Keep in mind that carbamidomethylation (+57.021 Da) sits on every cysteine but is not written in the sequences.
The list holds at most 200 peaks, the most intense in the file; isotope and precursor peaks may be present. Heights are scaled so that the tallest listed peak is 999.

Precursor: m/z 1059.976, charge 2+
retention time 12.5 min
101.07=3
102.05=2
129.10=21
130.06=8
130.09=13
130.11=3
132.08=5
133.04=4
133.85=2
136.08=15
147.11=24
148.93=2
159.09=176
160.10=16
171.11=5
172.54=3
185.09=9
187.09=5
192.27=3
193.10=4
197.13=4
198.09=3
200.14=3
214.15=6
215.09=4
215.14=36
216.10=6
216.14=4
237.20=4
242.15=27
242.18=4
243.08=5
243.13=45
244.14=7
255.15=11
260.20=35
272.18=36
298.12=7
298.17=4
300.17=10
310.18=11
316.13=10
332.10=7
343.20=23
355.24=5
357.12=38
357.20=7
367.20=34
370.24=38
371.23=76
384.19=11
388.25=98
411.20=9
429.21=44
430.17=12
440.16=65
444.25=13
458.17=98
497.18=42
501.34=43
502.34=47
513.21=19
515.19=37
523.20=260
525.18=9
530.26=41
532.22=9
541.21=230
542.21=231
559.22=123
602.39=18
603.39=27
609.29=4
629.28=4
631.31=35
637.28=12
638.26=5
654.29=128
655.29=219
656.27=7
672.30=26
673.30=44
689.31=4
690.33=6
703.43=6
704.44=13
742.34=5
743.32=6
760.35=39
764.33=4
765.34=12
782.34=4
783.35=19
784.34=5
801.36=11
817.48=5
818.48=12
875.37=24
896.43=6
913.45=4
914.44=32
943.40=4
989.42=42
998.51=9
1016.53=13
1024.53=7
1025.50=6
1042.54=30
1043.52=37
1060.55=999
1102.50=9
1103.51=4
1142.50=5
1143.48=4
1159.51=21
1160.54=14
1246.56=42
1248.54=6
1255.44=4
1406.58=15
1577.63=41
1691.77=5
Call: LEWLGNCSGLNDETYGYK - 50%; alternatively LEWLGNCSGINDETYGYK - 50%
Peak assignments for the first candidate:
immonium E 102.05
y1-H2O+ 129.10
y1-NH3+ 130.09
y1-H2O+ iso1 130.11
immonium C(cam) 133.04
immonium Y 136.08
y1+ 147.11
immonium W 159.09
immonium W iso1 160.10
a2+ 215.14
a2+ iso1 216.14
b2+ 243.13
b2+ iso1 244.14
y2+ 310.18
internal GNC 332.10
y3+ 367.20
b3-H2O+ 411.20
b3+ 429.21
y4+ 530.26
y5+ 631.31
y6-H2O+ 742.34
y6-NH3+ 743.32
y6+ 760.35
y7+ 875.37
b8-NH3+ 943.40
y8+ 989.42
y9+ 1102.50
y10-NH3+ 1142.50
y10+ 1159.51
y11+ 1246.56
y12+ 1406.58
y14+ 1577.63

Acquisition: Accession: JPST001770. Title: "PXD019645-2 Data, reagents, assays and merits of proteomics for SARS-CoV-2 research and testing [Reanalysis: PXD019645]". The enzyme used for digestion was trypsin. Spectra from Orbitrap Fusion Lumos.